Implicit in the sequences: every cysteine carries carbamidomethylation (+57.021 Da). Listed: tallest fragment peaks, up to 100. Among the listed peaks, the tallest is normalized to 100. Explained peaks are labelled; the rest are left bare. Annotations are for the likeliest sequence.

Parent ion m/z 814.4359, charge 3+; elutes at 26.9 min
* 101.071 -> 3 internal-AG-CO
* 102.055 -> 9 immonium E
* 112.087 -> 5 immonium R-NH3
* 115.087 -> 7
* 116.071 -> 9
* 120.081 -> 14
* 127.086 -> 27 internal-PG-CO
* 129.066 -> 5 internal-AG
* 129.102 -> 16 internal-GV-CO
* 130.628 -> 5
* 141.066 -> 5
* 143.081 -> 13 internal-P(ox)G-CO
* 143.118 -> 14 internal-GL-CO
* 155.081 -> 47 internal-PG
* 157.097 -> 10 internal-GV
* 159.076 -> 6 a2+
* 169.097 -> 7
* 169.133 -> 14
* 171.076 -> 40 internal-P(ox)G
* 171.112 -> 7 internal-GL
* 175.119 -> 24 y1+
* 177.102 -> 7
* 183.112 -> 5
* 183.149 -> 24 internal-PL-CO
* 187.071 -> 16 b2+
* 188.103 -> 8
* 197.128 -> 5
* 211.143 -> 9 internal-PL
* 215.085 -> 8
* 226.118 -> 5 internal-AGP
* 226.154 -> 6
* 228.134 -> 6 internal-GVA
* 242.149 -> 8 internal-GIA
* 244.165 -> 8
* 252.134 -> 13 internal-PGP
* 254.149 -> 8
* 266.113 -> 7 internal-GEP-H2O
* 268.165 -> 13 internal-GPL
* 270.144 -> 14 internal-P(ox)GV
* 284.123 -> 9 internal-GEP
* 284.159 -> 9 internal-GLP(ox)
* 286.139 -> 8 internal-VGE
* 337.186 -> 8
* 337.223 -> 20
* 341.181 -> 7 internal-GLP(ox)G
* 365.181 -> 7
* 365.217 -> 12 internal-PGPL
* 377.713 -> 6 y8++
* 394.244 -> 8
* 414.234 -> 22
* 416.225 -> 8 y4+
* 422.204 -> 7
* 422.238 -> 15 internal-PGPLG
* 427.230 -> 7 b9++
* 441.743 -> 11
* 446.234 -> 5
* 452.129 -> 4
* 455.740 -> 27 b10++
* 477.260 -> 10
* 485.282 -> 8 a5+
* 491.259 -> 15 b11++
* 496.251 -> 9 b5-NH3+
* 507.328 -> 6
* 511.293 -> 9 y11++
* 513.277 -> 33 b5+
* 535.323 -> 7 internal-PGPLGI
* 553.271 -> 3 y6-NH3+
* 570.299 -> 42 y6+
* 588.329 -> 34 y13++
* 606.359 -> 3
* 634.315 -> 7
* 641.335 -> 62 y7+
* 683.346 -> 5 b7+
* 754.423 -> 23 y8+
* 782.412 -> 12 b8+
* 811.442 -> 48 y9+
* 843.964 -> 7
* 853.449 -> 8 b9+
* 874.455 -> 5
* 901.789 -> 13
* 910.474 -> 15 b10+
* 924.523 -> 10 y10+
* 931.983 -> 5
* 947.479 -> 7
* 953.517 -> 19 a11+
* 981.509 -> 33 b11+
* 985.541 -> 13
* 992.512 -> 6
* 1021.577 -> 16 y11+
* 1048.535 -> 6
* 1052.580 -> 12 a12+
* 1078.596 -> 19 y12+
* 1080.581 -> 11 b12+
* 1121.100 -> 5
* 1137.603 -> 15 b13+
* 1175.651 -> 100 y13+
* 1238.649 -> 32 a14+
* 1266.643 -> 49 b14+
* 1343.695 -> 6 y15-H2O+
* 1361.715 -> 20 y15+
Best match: GERGLP(ox)GVAGAVGEPGPLGIAGPP(ox)GAR
Match probability: 70%
Measured neutral mass: 2440.286 Da

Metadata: The sample material stems from Homo sapiens. The sample: material: normal palmar fascia explant tissue; clinical group: normal (carpal tunnel surgery control). Proteins were proteolysed with trypsin. Instrument for these spectra: Q Exactive.